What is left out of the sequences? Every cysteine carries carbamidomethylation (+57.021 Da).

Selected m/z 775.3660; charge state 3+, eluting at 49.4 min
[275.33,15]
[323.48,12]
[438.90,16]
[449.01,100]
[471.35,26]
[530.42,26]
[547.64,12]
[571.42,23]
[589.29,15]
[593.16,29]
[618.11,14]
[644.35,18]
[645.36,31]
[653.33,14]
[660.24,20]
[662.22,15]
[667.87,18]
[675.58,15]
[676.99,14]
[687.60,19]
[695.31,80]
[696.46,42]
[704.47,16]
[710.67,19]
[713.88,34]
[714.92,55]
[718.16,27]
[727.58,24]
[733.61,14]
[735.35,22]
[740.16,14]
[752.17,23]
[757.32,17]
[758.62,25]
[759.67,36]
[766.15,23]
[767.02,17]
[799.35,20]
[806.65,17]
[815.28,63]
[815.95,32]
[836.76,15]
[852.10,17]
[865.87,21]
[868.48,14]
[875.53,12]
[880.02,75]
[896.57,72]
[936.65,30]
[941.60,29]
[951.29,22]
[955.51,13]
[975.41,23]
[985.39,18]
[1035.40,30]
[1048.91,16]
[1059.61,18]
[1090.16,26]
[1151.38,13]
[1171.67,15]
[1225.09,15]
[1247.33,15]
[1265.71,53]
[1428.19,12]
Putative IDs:
#1 YSDSLEGPWTEYPNNPVISR: 90%
PTMs: none | Chemical formula: C104H150N26O35 | Calculated mass: 2323.0757 Da | Precursor mass error: +0.2 ppm | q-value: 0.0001 | Precursor neutral mass: 2323.076 Da | Residues whose order the peaks leave open: Y1-S4, P8-W9, T10-E11, P16-V17, I18-R20
Peak assignments: 449.01 -> y8++; 530.42 -> y9++; 571.42 -> y5; 645.36 -> y11++; 695.31 -> b6; 696.46 -> b6 M+1; 714.92 -> b12++; 752.17 -> b7; 799.35 -> y7; 815.28 -> y14++; 868.48 -> b15-H2O++; 880.02 -> y15++; 896.57 -> y8; 936.65 -> y16++; 975.41 -> b17++; 1035.40 -> b9; 1059.61 -> y9; 1265.71 -> b11

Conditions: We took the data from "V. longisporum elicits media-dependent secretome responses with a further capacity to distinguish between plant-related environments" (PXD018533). Origin (species): Verticillium longisporum. Proteolytic enzyme: trypsin. Spectra were acquired by CID fragmentation; the instrument was LTQ Orbitrap Velos. MS2 resolution: low (0.5 m/z tolerance).